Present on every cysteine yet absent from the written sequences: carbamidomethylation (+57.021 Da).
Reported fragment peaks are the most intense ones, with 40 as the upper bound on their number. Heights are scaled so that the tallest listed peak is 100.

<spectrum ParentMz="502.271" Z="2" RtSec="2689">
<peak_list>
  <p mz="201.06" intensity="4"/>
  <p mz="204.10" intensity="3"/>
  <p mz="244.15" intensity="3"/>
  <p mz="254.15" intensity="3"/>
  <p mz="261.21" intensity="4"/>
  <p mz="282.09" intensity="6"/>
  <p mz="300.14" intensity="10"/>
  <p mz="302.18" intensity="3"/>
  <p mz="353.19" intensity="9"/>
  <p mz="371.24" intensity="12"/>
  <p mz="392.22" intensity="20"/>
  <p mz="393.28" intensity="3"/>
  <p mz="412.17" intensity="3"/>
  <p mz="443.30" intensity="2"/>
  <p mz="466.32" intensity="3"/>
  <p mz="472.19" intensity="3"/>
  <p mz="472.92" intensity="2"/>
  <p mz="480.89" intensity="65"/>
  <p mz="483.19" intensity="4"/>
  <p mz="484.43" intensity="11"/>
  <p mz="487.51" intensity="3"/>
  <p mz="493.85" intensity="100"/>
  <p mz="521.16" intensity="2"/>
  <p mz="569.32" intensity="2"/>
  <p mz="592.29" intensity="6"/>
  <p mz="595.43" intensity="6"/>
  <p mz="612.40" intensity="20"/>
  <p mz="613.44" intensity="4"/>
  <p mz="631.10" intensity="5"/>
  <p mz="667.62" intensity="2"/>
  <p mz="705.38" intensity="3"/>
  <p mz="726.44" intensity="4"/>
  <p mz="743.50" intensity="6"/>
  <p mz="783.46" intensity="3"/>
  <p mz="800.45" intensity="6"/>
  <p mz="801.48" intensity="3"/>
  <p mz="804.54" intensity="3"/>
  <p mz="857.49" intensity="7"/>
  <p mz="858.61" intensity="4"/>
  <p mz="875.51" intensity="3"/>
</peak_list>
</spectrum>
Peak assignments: {"204.10": "y(2) +GK", "261.21": "y(3) +G", "392.22": "y(4) +M", "592.29": "y(6) +AE", "705.38": "y(7) +I", "353.19": "y(7)++", "804.54": "y(8) +V", "412.17": "b(3) +(carb)-RVI", "612.40": "b(5) +AE", "743.50": "b(6) +M", "800.45": "b(7) +G", "857.49": "b(8) +G", "244.15": "y(3)-NH3", "466.32": "b(4)-NH3", "595.43": "b(5)-NH3", "726.44": "b(6)-NH3", "783.46": "b(7)-NH3", "393.28": "y(4) isotope", "613.44": "b(5) isotope", "801.48": "b(7) isotope", "858.61": "b(8) isotope"}
Peptide candidates:
1. (carb)-RVIAEMGGK	very likely, 85%
2. something unlisted	long shot, 15%
Modified residues: carbamylation on the N-terminus; Formula: C41H74N14O13S; Explained intensity: 33%; Backbone bonds with an ion: 7 of 8; Neutral mass: 1002.527 Da; Residues the ladder does not order: A4-E5

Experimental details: Taxonomy: Bacillus subtilis subsp. subtilis str. 168. Sample details: strain: 168 trp+; material: cells; extract: Lys-C digest; method: LTQ Orbitrap Elite, CID. Fragmentation technique: CID. Low-resolution MS/MS; allow 0.5 m/z on fragment masses.